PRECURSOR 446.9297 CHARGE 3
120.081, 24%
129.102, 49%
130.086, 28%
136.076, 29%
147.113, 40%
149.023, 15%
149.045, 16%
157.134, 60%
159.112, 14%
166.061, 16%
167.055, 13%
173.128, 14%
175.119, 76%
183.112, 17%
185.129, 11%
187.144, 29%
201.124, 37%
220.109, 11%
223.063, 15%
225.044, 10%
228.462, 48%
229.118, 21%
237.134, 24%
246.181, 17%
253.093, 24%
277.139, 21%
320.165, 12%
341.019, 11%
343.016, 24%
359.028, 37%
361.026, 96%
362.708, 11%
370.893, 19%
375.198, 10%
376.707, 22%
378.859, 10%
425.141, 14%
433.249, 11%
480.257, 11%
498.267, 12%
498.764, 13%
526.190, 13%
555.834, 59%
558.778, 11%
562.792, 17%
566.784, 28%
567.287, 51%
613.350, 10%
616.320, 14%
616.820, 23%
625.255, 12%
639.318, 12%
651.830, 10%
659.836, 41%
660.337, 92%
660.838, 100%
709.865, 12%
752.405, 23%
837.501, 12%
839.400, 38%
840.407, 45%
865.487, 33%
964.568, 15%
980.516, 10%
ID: IDPQRQELLVK
Match confidence: 0.90
PTMs: none; Elemental formula: C59H103N17O18; Monoisotopic mass: 1337.7667 Da; Share of listed intensity explained: 17%; Cleavages seen: 5 of 10; Protein: Mitochondrial nucleoid-associated protein 1 (MTNAP1, Q9BSJ5); Position in protein: 209-219; Species: Homo sapiens; Precursor neutral mass: 1337.767 Da; Residues the ladder does not order: P3-L8
Assigned peaks:
129.102 y1-H2O
130.086 y1-NH3
147.113 y1
201.124 a2
229.118 b2
246.181 y2
370.893 y9^3
555.834 y9^2
613.350 y10^2
980.516 b8

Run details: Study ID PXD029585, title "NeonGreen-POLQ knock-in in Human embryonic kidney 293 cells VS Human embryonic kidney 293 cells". Species of origin: Homo sapiens. Conditions of this sample: strain: HEK-293T; material: nuclear extract; extract: mNeonGreen-Trap immunoprecipitation. Protein digestion was performed with trypsin. MS instrument: Orbitrap Exploris 480 | fragmentation: HCD.